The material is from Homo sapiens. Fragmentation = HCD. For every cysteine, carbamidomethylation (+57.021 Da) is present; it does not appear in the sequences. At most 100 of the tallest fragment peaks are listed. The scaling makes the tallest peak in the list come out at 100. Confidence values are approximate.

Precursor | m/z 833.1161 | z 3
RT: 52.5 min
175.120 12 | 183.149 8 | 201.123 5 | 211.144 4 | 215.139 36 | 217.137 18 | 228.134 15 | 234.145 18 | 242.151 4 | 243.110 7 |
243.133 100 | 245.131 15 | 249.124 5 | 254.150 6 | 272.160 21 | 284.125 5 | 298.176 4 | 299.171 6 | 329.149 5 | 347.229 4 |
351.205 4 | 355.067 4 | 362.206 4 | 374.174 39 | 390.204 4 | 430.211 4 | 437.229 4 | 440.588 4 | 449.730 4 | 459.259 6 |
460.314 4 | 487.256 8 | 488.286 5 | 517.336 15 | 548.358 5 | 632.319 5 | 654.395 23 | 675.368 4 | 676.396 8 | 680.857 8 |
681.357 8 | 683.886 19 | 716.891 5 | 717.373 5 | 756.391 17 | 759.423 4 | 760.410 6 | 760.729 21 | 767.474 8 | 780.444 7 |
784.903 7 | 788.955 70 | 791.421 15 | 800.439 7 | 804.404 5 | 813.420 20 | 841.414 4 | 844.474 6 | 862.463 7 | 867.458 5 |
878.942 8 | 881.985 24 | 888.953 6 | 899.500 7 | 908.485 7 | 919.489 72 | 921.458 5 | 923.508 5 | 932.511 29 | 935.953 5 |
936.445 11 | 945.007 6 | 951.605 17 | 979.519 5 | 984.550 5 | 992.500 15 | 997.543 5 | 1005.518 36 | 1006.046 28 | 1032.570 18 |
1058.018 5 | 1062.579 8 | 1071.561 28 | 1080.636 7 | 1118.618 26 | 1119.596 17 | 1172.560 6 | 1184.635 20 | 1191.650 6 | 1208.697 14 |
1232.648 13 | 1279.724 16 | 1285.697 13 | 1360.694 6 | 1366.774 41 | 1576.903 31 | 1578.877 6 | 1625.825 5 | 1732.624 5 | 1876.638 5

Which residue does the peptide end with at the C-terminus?
Lysine, K.

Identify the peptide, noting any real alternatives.
LEMLFTGEPISAQEALLHGLLSK
Chance of being right: 0.99

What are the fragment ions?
[(234.145, "y2 +SK"), (347.229, "y3 +L"), (460.314, "y4 +L"), (517.336, "y5 +G"), (654.395, "y6 +H"), (767.474, "y7 +L"), (951.605, "y9 +AL"), (1080.636, "y10 +E"), (1208.697, "y11 +Q"), (1279.724, "y12 +A"), (1366.774, "y13 +S"), (683.886, "y13 2+"), (1576.903, "y15 +PI"), (788.955, "y15 2+"), (881.985, "y17 2+ +GE"), (932.511, "y18 2+ +T"), (1006.046, "y19 2+ +F"), (1062.579, "y20 2+ +L"), (243.133, "b2 +LE"), (374.174, "b3 +M"), (487.256, "b4 +L"), (675.368, "y13-NH3 2+"), (780.444, "y15-NH3 2+"), (844.474, "y16-H2O 2+"), (923.508, "y18-H2O 2+"), (997.543, "y19-NH3 2+"), (1119.596, "y21-NH3 2+"), (717.373, "b6-H2O"), (215.139, "a2"), (459.259, "a4"), (183.149, "internal PI-CO"), (201.123, "internal IS"), (211.144, "internal PI"), (217.137, "internal ML-CO"), (245.131, "internal ML"), (249.124, "internal FT"), (254.150, "internal ISA-H2O"), (272.160, "internal ISA"), (284.125, "internal GEP"), (298.176, "internal PIS"), (362.206, "internal LFT")]

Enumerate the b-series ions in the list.
b2, b3 and b4.

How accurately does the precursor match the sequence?
A theoretical m/z of 833.1172 puts the error at -1.3 ppm.